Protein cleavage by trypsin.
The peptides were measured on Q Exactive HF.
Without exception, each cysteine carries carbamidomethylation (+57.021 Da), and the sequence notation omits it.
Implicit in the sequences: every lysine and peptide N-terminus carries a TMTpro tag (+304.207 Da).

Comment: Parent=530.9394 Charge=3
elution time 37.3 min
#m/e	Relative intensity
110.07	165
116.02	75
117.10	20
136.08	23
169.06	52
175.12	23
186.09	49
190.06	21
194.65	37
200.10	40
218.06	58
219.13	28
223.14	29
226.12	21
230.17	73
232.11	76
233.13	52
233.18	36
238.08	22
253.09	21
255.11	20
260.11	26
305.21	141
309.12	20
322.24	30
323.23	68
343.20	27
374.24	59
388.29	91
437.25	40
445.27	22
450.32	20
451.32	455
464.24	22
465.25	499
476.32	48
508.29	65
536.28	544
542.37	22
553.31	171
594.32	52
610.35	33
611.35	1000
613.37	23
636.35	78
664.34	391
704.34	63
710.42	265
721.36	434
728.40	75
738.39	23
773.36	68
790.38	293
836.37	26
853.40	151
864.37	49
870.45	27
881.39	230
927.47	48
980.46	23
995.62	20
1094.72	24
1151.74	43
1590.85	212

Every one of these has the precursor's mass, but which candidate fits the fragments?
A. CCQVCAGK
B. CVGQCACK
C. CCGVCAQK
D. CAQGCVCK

Result: D, CAQGCVCK.

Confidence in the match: 0.99
Ion assignments: 186.09 is int. QG, 190.06 is int. GC-CO, 200.10 is int. AQ, 218.06 is int. GC, 232.11 is int. CV-CO, 260.11 is int. CV, 305.21 is tag ion, 437.25 is a1, 451.32 is y1, 464.24 is y5++, 465.25 is b1, 508.29 is a2, 536.28 is b2, 594.32 is y2-NH3, 611.35 is y2, 636.35 is a3, 664.34 is b3, 704.34 is b4-NH3, 710.42 is y3, 721.36 is b4, 853.40 is a5, 864.37 is b5-NH3, 870.45 is y4, 881.39 is b5, 927.47 is y5, 980.46 is b6